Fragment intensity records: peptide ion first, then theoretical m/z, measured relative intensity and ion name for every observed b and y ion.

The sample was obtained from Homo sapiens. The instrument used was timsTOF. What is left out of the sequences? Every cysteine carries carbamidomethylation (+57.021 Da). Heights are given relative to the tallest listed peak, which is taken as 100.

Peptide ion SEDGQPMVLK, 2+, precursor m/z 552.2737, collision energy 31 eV
217.082=70 [b2],332.109=39 [b3],359.265=50 [y3],389.130=41 [b4],490.306=20 [y4],
517.189=60 [b5],587.359=72 [y5],715.417=49 [y6],745.282=24 [b7],772.439=47 [y7],
887.466=100 [y8]

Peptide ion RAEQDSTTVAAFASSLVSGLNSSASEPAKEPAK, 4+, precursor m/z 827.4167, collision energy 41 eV
315.203=29 [y3],485.247=44 [b4],494.738=50 [b9(2+)],514.275=100 [y10(2+)],530.257=56 [b10(2+)],
565.775=64 [b11(2+)],600.274=44 [b5],639.310=70 [b12(2+)],658.328=72 [y13(2+)],674.828=45 [b13(2+)],
740.430=27 [y7],743.381=54 [y15(2+)],786.897=22 [y16(2+)],788.353=32 [b7],818.402=48 [b16(2+)],
836.431=48 [y17(2+)],889.401=50 [b8],892.973=63 [y18(2+)],936.489=61 [y19(2+)],956.505=16 [y9],
980.005=52 [y20(2+)],988.469=31 [b9],1059.506=69 [b10],1089.058=35 [y22(2+)],1114.574=37 [y11],
1130.544=39 [b11],1201.606=23 [y12],1428.733=48 [y14],1435.681=20 [b14]

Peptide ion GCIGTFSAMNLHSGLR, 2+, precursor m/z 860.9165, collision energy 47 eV
331.143=91 [b3],345.224=52 [y3],432.257=45 [y4],569.315=100 [y5],636.281=44 [b6],
682.399=23 [y6],796.442=82 [y7],925.391=67 [b9],927.483=78 [y8],998.520=70 [y9],
1085.552=27 [y10],1232.620=37 [y11],1333.668=22 [y12],1376.609=41 [b13],1390.690=71 [y13]

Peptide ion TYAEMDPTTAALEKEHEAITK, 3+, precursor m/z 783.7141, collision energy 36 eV
336.155=35 [b3],361.245=27 [y3],465.198=20 [b4],596.238=27 [b5],698.383=23 [y6],
711.265=14 [b6],819.938=28 [y15(2+)],827.426=32 [y7],877.452=28 [y16(2+)],942.972=23 [y17(2+)],
955.521=19 [y8],1007.494=30 [y18(2+)],1043.012=100 [y19(2+)]

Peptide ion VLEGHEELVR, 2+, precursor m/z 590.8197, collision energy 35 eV
342.202=36 [b3],387.271=38 [y3],399.224=45 [b4],516.314=36 [y4],536.283=35 [b5],
645.357=83 [y5],665.325=28 [b6],782.416=55 [y6],794.368=21 [b7],839.437=75 [y7],
968.480=100 [y8],1081.564=48 [y9]

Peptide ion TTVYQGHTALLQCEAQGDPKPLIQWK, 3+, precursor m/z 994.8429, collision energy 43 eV
333.192=29 [y2],505.313=79 [y8(2+)],574.335=39 [y4],657.346=79 [b12(2+)],690.885=86 [y12(2+)],
784.472=100 [y6],787.373=74 [b7],888.421=53 [b8],912.567=23 [y7],959.458=61 [b9],
1009.619=58 [y8],1072.542=43 [b10],1167.107=71 [y20(2+)],1195.618=66 [y21(2+)],1259.647=41 [y22(2+)],
1325.668=61 [b24(2+)],1509.806=62 [y13]

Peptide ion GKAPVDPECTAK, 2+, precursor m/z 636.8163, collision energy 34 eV
186.124=82 [b2],257.161=69 [b3],354.214=56 [b4],453.282=85 [b5],479.228=67 [y4],
568.309=55 [b6],705.324=74 [y6],820.351=100 [y7],919.419=27 [y8],1016.472=36 [y9],
1087.509=50 [y10],1126.520=36 [b11]

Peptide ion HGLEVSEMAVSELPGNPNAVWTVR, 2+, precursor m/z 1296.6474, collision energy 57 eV
375.235=66 [y3],437.214=100 [b4],536.283=70 [b5],561.314=47 [y4],623.315=41 [b6],
660.383=56 [y5],731.420=63 [y6],752.357=90 [b7],883.398=24 [b8],1053.503=41 [b10],
1210.633=58 [y11],1269.578=23 [b12]

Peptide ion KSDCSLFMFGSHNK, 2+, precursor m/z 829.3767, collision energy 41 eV
398.215=100 [y3],485.247=49 [y4],542.268=42 [y5],689.337=62 [y6],691.308=81 [b6],
820.377=59 [y7],838.376=73 [b7],967.445=66 [y8],969.417=76 [b8],1080.530=56 [y9],
1167.562=57 [y10],1260.539=83 [b11]

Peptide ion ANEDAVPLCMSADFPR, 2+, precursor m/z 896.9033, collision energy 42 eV
315.130=38 [b3],419.240=35 [y3],430.157=54 [b4],501.194=70 [b5],534.267=60 [y4],
600.262=61 [b6],692.336=26 [y6],810.399=20 [b8],823.377=23 [y7],970.430=32 [b9],
983.407=26 [y8],1096.491=12 [y9],1101.470=6 [b10],1193.544=100 [y10],1292.613=10 [y11],
1363.650=22 [y12]

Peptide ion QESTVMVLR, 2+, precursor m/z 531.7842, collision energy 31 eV
258.108=43 [b2],288.203=37 [y2],345.140=37 [b3],387.271=54 [y3],518.312=67 [y4],
617.380=81 [y5],718.428=61 [y6],805.460=100 [y7],934.503=31 [y8]